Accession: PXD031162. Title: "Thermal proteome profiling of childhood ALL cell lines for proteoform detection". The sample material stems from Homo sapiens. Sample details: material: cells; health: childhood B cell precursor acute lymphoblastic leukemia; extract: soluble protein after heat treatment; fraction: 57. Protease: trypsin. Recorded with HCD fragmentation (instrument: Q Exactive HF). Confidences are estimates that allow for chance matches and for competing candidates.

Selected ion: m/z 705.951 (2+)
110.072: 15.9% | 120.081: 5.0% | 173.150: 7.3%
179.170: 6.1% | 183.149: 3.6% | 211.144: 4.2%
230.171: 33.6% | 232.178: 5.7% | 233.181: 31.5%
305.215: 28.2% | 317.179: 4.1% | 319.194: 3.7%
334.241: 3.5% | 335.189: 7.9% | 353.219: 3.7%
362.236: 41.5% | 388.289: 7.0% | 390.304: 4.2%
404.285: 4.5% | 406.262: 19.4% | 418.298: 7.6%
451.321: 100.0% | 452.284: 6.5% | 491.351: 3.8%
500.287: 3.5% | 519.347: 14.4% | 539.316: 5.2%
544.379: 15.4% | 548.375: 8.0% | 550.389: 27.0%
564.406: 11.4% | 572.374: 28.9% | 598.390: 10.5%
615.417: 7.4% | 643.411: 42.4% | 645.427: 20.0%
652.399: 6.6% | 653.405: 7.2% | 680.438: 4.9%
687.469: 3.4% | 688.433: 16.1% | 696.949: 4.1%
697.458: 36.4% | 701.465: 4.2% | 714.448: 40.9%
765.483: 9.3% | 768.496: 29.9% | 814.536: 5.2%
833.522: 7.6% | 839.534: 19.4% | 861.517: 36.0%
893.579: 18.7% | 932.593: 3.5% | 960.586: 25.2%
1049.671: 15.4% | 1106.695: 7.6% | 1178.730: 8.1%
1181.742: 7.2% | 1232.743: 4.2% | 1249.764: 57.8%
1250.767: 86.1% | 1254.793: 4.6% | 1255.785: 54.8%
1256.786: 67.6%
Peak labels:
y1: 451.321
y2: 550.389
y3: 697.458
y4: 768.496
y5: 839.534
y7: 1049.671
b1: 362.236
b3: 572.374
b4: 643.411
b5: 714.448
b6: 861.517
b7: 960.586
y3-NH3: 680.438
a1: 334.241
a3: 544.379
a4: 615.417
a6: 833.522
a7: 932.593
parent-H2O^2+: 696.949
internal-PL-CO: 183.149
internal-PL: 211.144
internal-PLAA: 353.219
internal-PLAAF: 500.287
imm F: 120.081
whole tag: 305.215
Possible identities:
* (+304.21)-GPLAAFVK(+304.21) [0.99]
Calculated mass: 1409.8892 Da | Intensity explained: 47% | Backbone bonds with an ion: 6 of 7 | Source protein: BLOC-3 complex member HPS1 (HPS1, Q92902) | Position in protein: 572-579